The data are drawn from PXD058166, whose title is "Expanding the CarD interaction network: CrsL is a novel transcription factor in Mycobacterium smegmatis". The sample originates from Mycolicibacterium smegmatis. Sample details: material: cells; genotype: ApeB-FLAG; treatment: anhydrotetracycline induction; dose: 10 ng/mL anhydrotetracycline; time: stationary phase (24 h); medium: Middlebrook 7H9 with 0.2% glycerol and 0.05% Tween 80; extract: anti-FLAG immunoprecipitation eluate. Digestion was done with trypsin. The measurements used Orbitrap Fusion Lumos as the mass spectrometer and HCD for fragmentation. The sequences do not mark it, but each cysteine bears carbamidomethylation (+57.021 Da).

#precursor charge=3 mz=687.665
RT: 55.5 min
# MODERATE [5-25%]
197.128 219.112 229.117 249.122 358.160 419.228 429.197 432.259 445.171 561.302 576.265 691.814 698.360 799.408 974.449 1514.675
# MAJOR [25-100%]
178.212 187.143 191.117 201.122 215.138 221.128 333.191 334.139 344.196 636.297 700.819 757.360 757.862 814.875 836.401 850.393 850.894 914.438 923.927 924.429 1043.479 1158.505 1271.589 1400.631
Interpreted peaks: 333.19: y(2) +WK, 432.26: y(3) +V, 561.30: y(4) +E, 698.36: y(5) +H, 799.41: y(6) +T, 914.44: y(7) +D, 1043.48: y(8) +E, 1158.51: y(9) +D, 1271.59: y(10) +L, 636.30: y(10)^2, 1400.63: y(11) +E, 700.82: y(11)^2, 757.36: y(12)^2 +I, 814.88: y(13)^2 +D, 850.39: y(14)^2 +A, 923.93: y(15)^2 +F, 974.45: y(16)^2 +T, 215.14: b(2) +LT, 691.81: y(11)-H2O^2, 197.13: b(2)-H2O, 344.20: b(3)-H2O, 187.14: a(2), 191.12: internal-FA-CO, 201.12: internal-DI-CO, 219.11: internal-FA, 221.13: internal-TF-CO, 229.12: internal-DI, 249.12: internal-TF, 334.14: internal-FAD, 358.16: internal-DIE, 429.20: internal-ADIE, 757.86: y(12)^2 isotope, 850.89: y(14)^2 isotope, 924.43: y(15)^2 isotope
Call: LTFADIELDEDTHEVWK, 99%
Chemical formula: C93H137N21O32 | Explained intensity: 91% | Measured neutral mass: 2059.973 Da | Residues the ladder does not order: W16-K17